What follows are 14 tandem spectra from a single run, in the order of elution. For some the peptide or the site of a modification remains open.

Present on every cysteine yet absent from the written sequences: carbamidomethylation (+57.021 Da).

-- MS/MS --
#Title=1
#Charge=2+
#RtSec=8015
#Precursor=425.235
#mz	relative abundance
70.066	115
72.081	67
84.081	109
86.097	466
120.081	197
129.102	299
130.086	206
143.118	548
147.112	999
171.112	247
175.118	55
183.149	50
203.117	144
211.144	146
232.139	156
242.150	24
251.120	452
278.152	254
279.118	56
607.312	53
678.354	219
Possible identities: {"GIAFLDGR picked at isotope +1": "very likely, 85%", "GIAFVEGR picked at isotope +1": "long shot, 10%"}
More than one sequence is compatible with the scan.
Species: Pseudomonas putida
Identified fragments (best match):
143.118 a2
86.097 immonium L/I
171.112 b2
678.354 y6
120.081 immonium F
232.139 y2
175.118 y1
607.312 y5
242.150 b3

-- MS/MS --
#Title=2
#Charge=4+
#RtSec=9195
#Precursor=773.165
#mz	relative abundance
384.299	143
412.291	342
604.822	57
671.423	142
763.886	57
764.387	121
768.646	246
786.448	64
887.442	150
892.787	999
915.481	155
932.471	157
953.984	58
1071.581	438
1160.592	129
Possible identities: {"KLGLPSTANSGGVHNLFVSHGVEDQAALIR picked at isotope +2": "long shot, 30%", "KLGLPSTANAGGVHNLYVSHGVEDQAALIR picked at isotope +2": "long shot, 30%"}
More than one sequence is compatible with the scan.
Identified fragments (best match):
892.787 y26+++
1071.581 y10
412.291 b4
915.481 y8
384.299 a4
671.423 y6
1160.592 y22++
786.448 y7
604.822 y11++

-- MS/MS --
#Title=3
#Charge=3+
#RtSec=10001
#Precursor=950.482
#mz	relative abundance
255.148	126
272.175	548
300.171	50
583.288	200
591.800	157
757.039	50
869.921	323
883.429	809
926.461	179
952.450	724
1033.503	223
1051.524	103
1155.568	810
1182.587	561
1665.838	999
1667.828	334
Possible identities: {"LGLDLSGGVHFLLEVDMDKAMTARMK picked at isotope +2": "toss-up, 60%"}
Identified fragments:
1182.587 y10
583.288 y10-NH3++
591.800 y10++
1051.524 y9

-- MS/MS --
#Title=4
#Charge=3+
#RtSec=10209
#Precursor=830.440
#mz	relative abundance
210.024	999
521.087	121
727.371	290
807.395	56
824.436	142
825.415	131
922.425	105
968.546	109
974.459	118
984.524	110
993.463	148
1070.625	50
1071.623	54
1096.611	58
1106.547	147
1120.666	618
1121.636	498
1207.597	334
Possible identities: {"RIAQVLSAEQGKTLADAEGDIFR picked at isotope +1": "very likely, 85%", "RIAQVLSAEQGKTIADAEGDIFR picked at isotope +1": "long shot, 5%"}
The sequence fits with Ile and with Leu.
Species: Pseudomonas putida
Identified fragments (best match):
1207.597 y11
993.463 y9
1106.547 y10
824.436 precursor-NH3+++
825.415 y15++
968.546 b9
922.425 y8
1096.611 b10
807.395 y7

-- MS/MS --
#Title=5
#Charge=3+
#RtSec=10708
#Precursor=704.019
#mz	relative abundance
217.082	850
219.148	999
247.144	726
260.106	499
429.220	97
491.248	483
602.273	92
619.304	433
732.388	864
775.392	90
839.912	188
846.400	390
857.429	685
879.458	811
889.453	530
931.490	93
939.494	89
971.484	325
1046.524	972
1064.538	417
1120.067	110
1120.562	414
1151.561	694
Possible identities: {"VFAEN(+0.98)GINISGQFLQTNEK": "likely, 65%", "VFAENGIN(+0.98)ISGQFLQTNEK": "long shot, 20%"}
The doubt is over which residue is modified.
Species: Pseudomonas putida
Identified fragments (best match):
219.148 a2
1046.524 b10
732.388 y6
879.458 y7
247.144 b2
1151.561 y10
491.248 y4
619.304 y5
1064.538 y9
846.400 b8
602.273 y5-NH3

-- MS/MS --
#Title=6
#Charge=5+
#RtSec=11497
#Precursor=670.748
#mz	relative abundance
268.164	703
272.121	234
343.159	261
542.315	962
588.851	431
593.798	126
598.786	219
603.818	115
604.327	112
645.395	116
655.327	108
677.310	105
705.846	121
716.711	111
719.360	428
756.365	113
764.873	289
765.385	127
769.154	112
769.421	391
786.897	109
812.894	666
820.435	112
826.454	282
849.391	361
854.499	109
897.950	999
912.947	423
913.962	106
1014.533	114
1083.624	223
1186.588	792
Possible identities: {"ALYTQGYRQDLQVVAINDLGDSTMNAHLLK picked at isotope +2": "toss-up, 60%"}
Identified fragments:
897.950 y17-NH3++
1186.588 y11
812.894 y15-NH3++
719.360 b12++
764.873 y14++
826.454 y7
343.159 internal IND
598.786 b10++
593.798 y11++
1014.533 y9
756.365 y14-NH3++
655.327 b11++

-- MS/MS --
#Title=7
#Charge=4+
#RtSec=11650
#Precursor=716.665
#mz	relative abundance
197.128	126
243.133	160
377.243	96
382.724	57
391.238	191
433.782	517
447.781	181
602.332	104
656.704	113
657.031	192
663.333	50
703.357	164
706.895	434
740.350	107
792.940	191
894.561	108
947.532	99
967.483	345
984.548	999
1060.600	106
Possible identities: {"TRKPANLIPLMTLLREHFKPMQVK picked at isotope +2": "toss-up, 60%"}
Identified fragments:
984.548 y16++
706.895 y11++
391.238 b7++
447.781 b8++
656.704 y16+++
894.561 b8
602.332 y5
382.724 b7-NH3++

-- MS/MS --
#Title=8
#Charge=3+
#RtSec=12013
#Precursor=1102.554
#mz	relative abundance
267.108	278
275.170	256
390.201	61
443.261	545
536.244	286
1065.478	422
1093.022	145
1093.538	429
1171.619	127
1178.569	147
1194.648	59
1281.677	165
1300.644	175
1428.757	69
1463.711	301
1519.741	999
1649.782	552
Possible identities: {"DVSKVVIDESVIEGTSQPLMIYENSEPQAK": "long shot, 35%"}
Identified fragments:
1519.741 y13
443.261 y4
1065.478 y9
1178.569 y10
1171.619 b11

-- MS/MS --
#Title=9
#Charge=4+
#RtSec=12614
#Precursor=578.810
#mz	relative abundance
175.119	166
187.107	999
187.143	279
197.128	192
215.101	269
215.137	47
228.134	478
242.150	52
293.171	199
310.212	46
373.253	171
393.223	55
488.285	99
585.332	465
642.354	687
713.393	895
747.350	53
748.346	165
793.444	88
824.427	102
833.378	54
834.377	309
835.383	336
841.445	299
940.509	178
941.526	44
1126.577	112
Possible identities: {"DVLNAAEKEGVMVLQAGPDVVR picked at isotope +2": "very likely, 90%"}
Species: Pseudomonas putida
Identified fragments:
187.107 a2
713.393 y7
642.354 y6
228.134 internal LN
585.332 y5
841.445 b8
215.101 b2
293.171 y5++
373.253 y3
175.119 y1
1126.577 b11
824.427 b8-NH3
488.285 y4
242.150 internal LQ

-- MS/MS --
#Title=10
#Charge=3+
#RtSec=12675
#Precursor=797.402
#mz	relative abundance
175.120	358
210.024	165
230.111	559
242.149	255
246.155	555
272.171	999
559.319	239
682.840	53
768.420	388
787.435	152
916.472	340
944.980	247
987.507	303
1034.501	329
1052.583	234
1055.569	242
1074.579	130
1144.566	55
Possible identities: {"VGDRVCALLASGAMAEEVVVDAR picked at isotope +2": "very likely, 90%"}
Species: Pseudomonas putida
Identified fragments:
246.155 y2
175.120 y1
916.472 y8
987.507 y9
1055.569 b10
559.319 y5
787.435 y7

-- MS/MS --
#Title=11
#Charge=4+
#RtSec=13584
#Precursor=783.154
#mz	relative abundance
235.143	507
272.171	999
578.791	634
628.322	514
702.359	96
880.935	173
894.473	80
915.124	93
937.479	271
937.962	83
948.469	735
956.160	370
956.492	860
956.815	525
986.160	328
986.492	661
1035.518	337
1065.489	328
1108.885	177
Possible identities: {"YVTLRHEAGEVLLDEPLKALEDEFGER picked at isotope +1": "toss-up, 60%"}
Identified fragments:
956.492 y25+++ iso1
578.791 b10++
628.322 b11++
235.143 a2
956.160 y25+++
1065.489 y9
937.479 y16++
880.935 y15++
702.359 y12++

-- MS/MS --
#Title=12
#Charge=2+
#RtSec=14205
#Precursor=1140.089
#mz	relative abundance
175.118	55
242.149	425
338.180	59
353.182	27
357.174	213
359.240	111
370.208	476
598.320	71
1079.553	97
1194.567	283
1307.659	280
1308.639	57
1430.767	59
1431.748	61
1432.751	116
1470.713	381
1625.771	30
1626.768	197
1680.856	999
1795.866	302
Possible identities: {"IQQLDPIYIDFTQSAADALR picked at isotope +1": "near certain, 99%"}
Species: Pseudomonas putida
Identified fragments:
1680.856 y15
370.208 b3
242.149 b2
1470.713 y13
1795.866 y16
1194.567 y11
1307.659 y12
357.174 internal QLD
359.240 y3
1079.553 y10
598.320 b5
175.118 y1
353.182 b3-NH3

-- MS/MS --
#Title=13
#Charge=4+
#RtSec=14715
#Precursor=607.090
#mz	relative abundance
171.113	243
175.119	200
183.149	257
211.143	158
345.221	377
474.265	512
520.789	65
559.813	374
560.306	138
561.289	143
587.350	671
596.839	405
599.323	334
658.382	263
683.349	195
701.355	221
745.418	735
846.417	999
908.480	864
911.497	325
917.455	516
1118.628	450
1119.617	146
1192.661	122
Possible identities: {"AVIDGLRADVVTLALAGDIDEVAK picked at isotope +1": "toss-up, 60%"}
Identified fragments:
846.417 y8
917.455 y9
596.839 b12-H2O++
599.323 y12-NH3++
911.497 b9
171.113 b2
561.289 y5
1192.661 b12-H2O

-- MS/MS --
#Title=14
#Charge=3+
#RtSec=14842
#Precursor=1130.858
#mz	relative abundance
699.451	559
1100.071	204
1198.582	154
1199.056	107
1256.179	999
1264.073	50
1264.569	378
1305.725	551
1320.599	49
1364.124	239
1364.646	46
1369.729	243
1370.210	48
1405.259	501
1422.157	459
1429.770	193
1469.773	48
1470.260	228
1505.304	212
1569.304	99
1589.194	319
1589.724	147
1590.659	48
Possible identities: {"VLDGYDSLMTTNLLHGFLWQN(+0.98)GEAM(+15.99)NYDR": "long shot, 15%", "VLDGYDSLMTTNLLHGFLWQNGEAM(+15.99)NYDR picked at isotope +1": "long shot, 15%", "VLDGYDSLM(+15.99)TTNLLHGFLWQNGEAMNYDR picked at isotope +1": "long shot, 10%", "VDWGLQM(+15.99)QIHDPFGNLLRFCQQTDGEAAQ": "long shot, 10%"}
Identified fragments (best match):
1422.157 y24++
1264.569 y21++
1589.724 y27++
1199.056 y20++
1364.646 y23++

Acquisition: Sample from Pseudomonas putida KT2440. Experimental condition: strain: PaW85 (KT2440 isogenic); material: whole cells; genotype: rluA deletion; medium: M9 glucose + casamino acids; time: mid-log phase. Protein digestion was performed with trypsin. The instrument was LTQ Orbitrap XL.